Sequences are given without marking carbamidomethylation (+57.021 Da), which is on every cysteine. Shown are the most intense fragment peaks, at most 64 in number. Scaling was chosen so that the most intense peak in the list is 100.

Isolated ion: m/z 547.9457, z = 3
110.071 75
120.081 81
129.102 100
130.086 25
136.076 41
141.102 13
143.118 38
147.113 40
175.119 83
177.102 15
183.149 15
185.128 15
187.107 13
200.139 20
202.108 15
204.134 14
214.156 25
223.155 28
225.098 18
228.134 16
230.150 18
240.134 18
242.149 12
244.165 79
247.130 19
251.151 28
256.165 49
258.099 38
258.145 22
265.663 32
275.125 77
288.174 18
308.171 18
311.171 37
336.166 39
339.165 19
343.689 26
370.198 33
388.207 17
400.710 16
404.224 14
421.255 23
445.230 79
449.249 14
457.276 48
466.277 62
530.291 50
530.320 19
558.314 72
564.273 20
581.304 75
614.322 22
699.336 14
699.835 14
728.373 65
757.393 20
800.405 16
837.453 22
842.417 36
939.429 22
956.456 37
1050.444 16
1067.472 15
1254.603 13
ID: HHLGIQNNFDYKR
Estimated probability: 99%
Mods: none
Elemental formula: C73H108N24O20
Mass error: -1.2 ppm
Explained intensity: 53%
Organism: Homo sapiens
Annotated peaks:
110.071 75 Imm-H
120.081 81 Imm-F
129.102 100 unassigned
130.086 25 unassigned
136.076 41 Imm-Y
141.102 13 unassigned
143.118 38 unassigned
147.113 40 unassigned
175.119 83 y1
177.102 15 unassigned
183.149 15 unassigned
185.128 15 unassigned
187.107 13 unassigned
200.139 20 unassigned
202.108 15 unassigned
204.134 14 unassigned
214.156 25 internal-IQ-CO
223.155 28 internal-HL-CO
225.098 18 unassigned
228.134 16 unassigned
230.150 18 unassigned
240.134 18 unassigned
242.149 12 internal-IQ
244.165 79 unassigned
247.130 19 a2
251.151 28 internal-HL
256.165 49 unassigned
258.099 38 unassigned
258.145 22 unassigned
265.663 32 unassigned
275.125 77 b2
288.174 18 unassigned
308.171 18 internal-HLG
311.171 37 unassigned
336.166 39 unassigned
339.165 19 unassigned
343.689 26 b6++
370.198 33 b3-H2O
388.207 17 b3
400.710 16 b7++
404.224 14 unassigned
421.255 23 internal-HLGI
445.230 79 b4
449.249 14 y3-NH3
457.276 48 unassigned
466.277 62 y3
530.291 50 unassigned
530.320 19 a5
558.314 72 b5
564.273 20 y4-NH3
581.304 75 y4
614.322 22 unassigned
699.336 14 unassigned
699.835 14 unassigned
728.373 65 y5
757.393 20 unassigned
800.405 16 unassigned
837.453 22 unassigned
842.417 36 y6
939.429 22 y7-NH3
956.456 37 y7
1050.444 16 unassigned
1067.472 15 unassigned
1254.603 13 unassigned

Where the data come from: Taxonomy: Homo sapiens. The sample: clinical group: histologically normal; time: adult; material: B cells; extract: SDS-PAGE gel protein fractionation; method: gel fractionation, LTQ Orbitrap Elite; fraction: 17. Precursors were fragmented using HCD.